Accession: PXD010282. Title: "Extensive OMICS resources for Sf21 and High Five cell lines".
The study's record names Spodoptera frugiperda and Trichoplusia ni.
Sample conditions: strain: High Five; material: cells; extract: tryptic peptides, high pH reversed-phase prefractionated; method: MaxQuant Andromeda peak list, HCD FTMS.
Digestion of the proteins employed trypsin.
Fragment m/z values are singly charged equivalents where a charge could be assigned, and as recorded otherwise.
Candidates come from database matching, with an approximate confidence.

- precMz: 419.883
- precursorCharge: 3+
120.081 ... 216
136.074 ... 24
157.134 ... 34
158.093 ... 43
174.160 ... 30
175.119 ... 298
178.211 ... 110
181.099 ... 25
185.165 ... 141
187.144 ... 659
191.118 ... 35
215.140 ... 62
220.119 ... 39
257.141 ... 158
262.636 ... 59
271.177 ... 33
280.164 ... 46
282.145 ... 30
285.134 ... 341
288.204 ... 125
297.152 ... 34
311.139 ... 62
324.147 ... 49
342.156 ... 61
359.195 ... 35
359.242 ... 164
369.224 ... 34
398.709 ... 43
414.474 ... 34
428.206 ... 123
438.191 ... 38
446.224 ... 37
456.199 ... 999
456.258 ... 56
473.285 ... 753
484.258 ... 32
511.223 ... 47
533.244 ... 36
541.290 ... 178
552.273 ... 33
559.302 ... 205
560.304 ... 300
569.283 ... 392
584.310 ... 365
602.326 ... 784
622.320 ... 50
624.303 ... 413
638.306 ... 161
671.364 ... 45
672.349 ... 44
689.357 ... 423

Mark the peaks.
ion	m/z
imm. F	120.081
y1-17	158.093
y1	175.119
a2	257.141
y2-17	271.177
b2	285.134
y2	288.204
b3-18	324.147
b3	342.156
y3	359.242
a4	428.206
b4-18	438.191
b4	456.199
y4-17	456.258
y4	473.285
a5	541.290
y10-17^2	552.273
b5	569.283
y5-18	584.310
y5	602.326
b6-18	638.306
y6	689.357

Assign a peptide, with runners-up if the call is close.
- HFGNLSENALR: very high